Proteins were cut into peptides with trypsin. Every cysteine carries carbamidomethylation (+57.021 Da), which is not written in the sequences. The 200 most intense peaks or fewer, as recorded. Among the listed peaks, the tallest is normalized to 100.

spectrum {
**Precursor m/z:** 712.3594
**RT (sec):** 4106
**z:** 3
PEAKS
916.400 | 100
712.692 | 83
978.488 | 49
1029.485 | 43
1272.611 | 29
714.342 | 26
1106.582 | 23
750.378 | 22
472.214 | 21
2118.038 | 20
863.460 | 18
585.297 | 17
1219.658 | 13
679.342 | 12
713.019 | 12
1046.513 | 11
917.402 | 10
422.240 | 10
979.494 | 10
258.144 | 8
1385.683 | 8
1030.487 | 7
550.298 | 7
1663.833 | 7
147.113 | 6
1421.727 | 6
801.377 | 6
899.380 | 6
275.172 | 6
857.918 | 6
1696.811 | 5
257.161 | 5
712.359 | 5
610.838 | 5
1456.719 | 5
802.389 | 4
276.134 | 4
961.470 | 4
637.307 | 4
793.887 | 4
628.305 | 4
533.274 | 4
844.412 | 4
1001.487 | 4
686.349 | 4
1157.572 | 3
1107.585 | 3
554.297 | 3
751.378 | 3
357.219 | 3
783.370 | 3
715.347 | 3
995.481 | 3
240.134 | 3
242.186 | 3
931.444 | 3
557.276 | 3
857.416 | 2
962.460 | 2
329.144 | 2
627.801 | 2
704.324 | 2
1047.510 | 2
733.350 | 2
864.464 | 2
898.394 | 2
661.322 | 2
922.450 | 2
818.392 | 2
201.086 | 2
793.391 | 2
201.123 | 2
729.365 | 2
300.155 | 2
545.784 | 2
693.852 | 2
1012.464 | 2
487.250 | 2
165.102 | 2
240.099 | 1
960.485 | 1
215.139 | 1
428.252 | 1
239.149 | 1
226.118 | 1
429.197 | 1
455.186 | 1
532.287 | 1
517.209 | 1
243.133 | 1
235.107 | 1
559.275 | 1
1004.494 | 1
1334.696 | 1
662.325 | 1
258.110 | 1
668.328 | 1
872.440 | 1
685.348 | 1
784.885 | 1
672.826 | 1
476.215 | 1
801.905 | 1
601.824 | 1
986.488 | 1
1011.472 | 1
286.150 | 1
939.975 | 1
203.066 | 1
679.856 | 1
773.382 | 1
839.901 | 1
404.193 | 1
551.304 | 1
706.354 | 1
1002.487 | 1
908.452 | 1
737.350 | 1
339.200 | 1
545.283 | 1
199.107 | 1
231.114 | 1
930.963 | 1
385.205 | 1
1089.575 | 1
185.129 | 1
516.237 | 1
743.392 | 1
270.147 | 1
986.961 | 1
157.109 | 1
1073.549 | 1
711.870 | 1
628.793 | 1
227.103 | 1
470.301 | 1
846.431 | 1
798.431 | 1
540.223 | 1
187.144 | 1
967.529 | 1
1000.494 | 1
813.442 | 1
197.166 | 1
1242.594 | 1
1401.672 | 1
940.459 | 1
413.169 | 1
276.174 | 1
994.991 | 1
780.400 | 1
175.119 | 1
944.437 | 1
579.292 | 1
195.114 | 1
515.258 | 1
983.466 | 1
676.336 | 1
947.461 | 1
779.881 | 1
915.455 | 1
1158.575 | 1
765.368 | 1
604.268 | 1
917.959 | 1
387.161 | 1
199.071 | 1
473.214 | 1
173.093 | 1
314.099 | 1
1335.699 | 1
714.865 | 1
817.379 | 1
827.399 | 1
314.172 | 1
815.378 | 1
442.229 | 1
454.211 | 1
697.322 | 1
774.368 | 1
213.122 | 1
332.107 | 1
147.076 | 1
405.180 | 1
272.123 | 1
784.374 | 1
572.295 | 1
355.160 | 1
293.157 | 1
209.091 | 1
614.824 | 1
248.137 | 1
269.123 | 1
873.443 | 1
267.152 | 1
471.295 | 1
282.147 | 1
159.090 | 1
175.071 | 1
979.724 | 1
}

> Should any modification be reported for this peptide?
Modifications to report: none.

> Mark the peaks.
y1 +K 147.11, y2 +Q 275.17, y3 +F 422.24, y4 +Q 550.30, y5 +E 679.34, y6 +A 750.38, y7 +L 863.46, y8 +D 978.49, y9 +K 1106.58, y10 +L 1219.66, y11 +D 1334.70, y12 +S 1421.73, y14 +IE 1663.83, b2 +RE 286.15, b4 +AD 472.21, b5 +I 585.30, b5++ 293.16, b6 +E 714.34, b7 +S 801.38, b8 +D 916.40, b9 +L 1029.49, b10 +K 1157.57, b10++ 579.29, b11 +D 1272.61, b12 +L 1385.68, b13 +A 1456.72, b14++ +E 793.39, b15++ +Q 857.42, b16++ +F 930.96, b17++ +Q 994.99, y2-H2O 257.16, y2-NH3 258.14, y4-H2O 532.29, y4-NH3 533.27, y5-H2O 661.32, y6-NH3 733.35, y7-NH3 846.43, y8-H2O 960.49, y8-NH3 961.47, y9-NH3++ 545.28, y10-NH3++ 601.82, b2-NH3 269.12, b4-H2O 454.21, b4-NH3 455.19, b6-NH3 697.32, b7-H2O 783.37, b8-H2O 898.39, b8-NH3 899.38, b9-H2O 1011.47, b9-NH3 1012.46, b11-H2O++ 627.80, b14-NH3++ 784.89, b15-NH3 1696.81, a6 686.35, a7 773.38, a9 1001.49, precursor-H2O+++ 706.35, precursor+++ 712.36, int(EA-CO) 173.09, int(SD-CO) 175.07, int(LA) 185.13, int(EA) 201.09, int(SD) 203.07, int(IE-CO) 215.14, int(EQ-H2O) 240.10, int(LK) 242.19, int(IE) 243.13, int(QF-CO) 248.14, int(EQ) 258.11, int(QF) 276.13, int(ADI) 300.16, int(ESD-H2O) 314.10, int(LAE) 314.17, int(AEQ) 329.14, int(ESD) 332.11, int(QFQ) 404.19, int(KDLA) 428.25, int(EADI) 429.20, int(LAEQ) 442.23, int(LKDL) 470.30, int(AEQF) 476.22, y2 iso1 276.17, b4 iso1 473.21, y4 iso1 551.30, y5-H2O iso1 662.33, b6 iso1 715.35, y6 iso1 751.38, b7-H2O iso1 784.37, y7 iso1 864.46, b8 iso1 917.40, y8 iso1 979.49, a9 iso1 1002.49, b9 iso1 1030.49, y9 iso1 1107.59, b10 iso1 1158.58, y11 iso1 1335.70

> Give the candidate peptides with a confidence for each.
{"READIESDLKDLAEQFQK": 0.99}

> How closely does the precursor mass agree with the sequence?
The calculated m/z equals 712.3587; accordingly, the error equals +1.0 ppm.

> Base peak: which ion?
Peak at m/z 916.400, assigned b8: the first 8 residues (READIESD), charge 1+.